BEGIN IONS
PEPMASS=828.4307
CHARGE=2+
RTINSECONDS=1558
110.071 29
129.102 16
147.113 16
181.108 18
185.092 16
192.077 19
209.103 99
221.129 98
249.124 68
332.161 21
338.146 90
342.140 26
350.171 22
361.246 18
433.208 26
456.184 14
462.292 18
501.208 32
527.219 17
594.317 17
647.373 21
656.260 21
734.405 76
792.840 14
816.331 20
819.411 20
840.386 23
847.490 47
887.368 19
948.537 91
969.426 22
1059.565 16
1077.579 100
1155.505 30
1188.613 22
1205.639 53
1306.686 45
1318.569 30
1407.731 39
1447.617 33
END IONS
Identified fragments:
y1-H2O	129.102
y1	147.113
a2	221.129
b2	249.124
b3-H2O	332.161
b3	350.171
y3	361.246
b4-H2O	433.208
y4	462.292
y11-H2O++	594.317
y6	647.373
y7	734.405
y8	847.490
y9	948.537
y10-H2O	1059.565
y10	1077.579
y11-NH3	1188.613
y11	1205.639
y12	1306.686
y13	1407.731
Top hit: TFTTQETLSNATTIK (prob. 0.99)
Modified residues: none
Elemental formula: C71H118N18O27
Precursor mass error: +3.3 ppm
Cleavages seen: 11 of 14
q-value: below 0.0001
Organism: Cellulophaga lytica
Order not fixed by the main ion series: T1-F2, N10-A11, T13-I14
Another precursor seems to contribute: AHEYWEAIEANHEG [z=2] - b2 209.103, b3 338.146, y3 342.140, y4 456.184, b4 501.208, y5 527.219, y6 656.260, b6 816.331, y8 840.386, b7 887.368, y9 969.426, y10 1155.505, y11 1318.569, y12 1447.617

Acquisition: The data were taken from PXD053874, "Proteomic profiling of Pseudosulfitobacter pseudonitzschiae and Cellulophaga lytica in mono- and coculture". Species in the dataset: Cellulophaga lytica and Pseudosulfitobacter pseudonitzschiae. Proteins were proteolysed with trypsin. Spectra were recorded on Orbitrap Exploris 480 using HCD fragmentation.